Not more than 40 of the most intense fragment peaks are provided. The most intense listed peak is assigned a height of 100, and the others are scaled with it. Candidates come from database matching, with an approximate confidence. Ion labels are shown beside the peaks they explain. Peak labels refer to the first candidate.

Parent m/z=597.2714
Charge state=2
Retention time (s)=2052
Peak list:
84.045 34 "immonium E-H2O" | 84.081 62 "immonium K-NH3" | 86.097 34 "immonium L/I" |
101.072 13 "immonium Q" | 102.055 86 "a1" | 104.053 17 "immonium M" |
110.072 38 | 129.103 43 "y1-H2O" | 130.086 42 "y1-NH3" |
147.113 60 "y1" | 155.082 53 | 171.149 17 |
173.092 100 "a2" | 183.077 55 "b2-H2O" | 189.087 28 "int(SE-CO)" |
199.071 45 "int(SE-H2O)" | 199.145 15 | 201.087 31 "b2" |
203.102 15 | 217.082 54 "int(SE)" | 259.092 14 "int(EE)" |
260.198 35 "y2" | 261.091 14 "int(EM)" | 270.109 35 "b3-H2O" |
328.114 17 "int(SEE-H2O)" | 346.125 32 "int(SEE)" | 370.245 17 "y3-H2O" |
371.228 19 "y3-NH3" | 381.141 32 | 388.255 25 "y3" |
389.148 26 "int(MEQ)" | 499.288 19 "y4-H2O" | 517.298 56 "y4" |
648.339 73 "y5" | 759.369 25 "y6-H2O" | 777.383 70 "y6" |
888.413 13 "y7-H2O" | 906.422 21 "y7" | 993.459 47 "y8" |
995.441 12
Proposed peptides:
1. EASEEMEQLK [confident]
Modified residues: none; Molecular formula: C48H80N12O21S; Cleavages seen: 8 of 9; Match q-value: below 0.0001

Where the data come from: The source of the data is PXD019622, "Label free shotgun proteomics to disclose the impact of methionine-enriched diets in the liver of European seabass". Origin (species): Dicentrarchus labrax. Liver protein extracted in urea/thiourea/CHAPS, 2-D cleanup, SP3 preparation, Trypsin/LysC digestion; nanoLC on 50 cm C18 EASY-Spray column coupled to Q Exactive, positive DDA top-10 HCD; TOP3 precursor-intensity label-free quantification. The protease here was trypsin. The data come from Q Exactive.